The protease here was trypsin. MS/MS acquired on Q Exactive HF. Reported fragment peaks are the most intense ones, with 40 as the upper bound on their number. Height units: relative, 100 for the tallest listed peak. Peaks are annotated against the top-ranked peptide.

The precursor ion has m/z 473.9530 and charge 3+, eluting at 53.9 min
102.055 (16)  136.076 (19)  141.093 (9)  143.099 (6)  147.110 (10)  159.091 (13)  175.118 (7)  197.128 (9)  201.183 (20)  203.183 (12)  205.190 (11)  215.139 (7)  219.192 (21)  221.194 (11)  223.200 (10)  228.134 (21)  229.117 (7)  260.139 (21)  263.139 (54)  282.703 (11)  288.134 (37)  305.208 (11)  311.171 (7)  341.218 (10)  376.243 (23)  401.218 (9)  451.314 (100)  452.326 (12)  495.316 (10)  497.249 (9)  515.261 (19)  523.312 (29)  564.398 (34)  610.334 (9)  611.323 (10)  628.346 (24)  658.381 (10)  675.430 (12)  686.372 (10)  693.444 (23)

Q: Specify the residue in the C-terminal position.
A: Lysine, symbol K.

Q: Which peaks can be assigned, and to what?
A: 451.31 y(1) +K(+304.21) | 564.40 y(2) +L | 282.70 y(2)^2+ | 693.44 y(3) +E | 288.13 b(2) +TW | 401.22 b(3) +L | 515.26 b(4) +N | 628.35 b(5) +L | 675.43 y(3)-H2O | 497.25 b(4)-H2O | 610.33 b(5)-H2O | 611.32 b(5)-NH3 | 260.14 a(2) | 228.13 internal LN | 229.12 internal VE | 341.22 internal LNL | 102.06 immonium E | 159.09 immonium W

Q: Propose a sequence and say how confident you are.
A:
1. TWLNLVELK(+304.21)	almost certain, 99%

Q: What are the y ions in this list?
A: y1, y2 and y3.

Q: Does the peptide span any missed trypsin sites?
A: Missed sites: 0.

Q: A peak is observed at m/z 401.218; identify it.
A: The peak at m/z 401.218 is b(3): the first 3 residues (TWL), charge 1+.

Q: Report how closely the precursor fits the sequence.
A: The error is -4.8 ppm, given a calculated m/z of 473.9553.